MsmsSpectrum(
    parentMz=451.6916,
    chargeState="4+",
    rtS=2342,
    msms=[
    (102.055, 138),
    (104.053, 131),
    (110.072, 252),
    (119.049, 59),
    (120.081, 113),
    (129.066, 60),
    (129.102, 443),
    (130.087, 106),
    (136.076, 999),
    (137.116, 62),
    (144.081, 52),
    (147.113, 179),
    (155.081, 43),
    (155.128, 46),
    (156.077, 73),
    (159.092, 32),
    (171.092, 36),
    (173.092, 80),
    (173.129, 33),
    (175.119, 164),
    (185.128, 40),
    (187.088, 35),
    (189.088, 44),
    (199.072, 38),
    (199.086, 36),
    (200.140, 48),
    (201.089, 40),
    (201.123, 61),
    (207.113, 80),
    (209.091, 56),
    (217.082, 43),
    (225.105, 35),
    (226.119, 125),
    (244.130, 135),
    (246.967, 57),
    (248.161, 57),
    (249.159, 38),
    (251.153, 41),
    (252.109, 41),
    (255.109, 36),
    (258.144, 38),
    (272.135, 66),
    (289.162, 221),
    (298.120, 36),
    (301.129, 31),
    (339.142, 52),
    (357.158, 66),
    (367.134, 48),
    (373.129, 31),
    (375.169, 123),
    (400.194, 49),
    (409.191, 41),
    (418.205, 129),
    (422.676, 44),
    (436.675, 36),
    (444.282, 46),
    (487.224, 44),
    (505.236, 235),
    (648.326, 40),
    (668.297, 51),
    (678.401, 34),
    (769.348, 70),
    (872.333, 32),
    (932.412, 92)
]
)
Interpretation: DKMMN(deam)GGHYTYSENR (secure, 98%)
Modifications: deamidation on N5 | Formula: C74H110N22O27S2 | Theoretical neutral mass: 1802.7352 Da | Error: +1.1 ppm | Intensity explained: 58% | Cleavages seen: 10 of 14 | Protein match: Parkinson disease protein 7 (PARK7, Q99497) | Protein positions: 131-145 | Organism: Homo sapiens | Neutral mass: 1802.737 Da
Peak identities: 102.055 is immonium E, 104.053 is immonium M, 110.072 is immonium H, 136.076 is immonium Y, 175.119 is y1, 189.088 is internal SE-28, 199.072 is internal SE-18, 217.082 is internal SE, 226.119 is b2-18, 244.130 is b2, 252.109 is internal GGH, 272.135 is y2-17, 289.162 is y2, 301.129 is internal HY, 357.158 is y8^3, 367.134 is internal N(deam)GGH, 375.169 is b3, 400.194 is y3-18, 418.205 is y3, 436.675 is b8^2, 487.224 is y4-18, 505.236 is y4, 668.297 is y5, 769.348 is y6, 872.333 is b8, 932.412 is y7

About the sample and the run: The sample originates from Homo sapiens. Experimental condition: material: breast tumour tissue (FFPE) spiked with super-SILAC mix. Proteins were subjected to digestion with trypsin. Note that fragmentation was by HCD.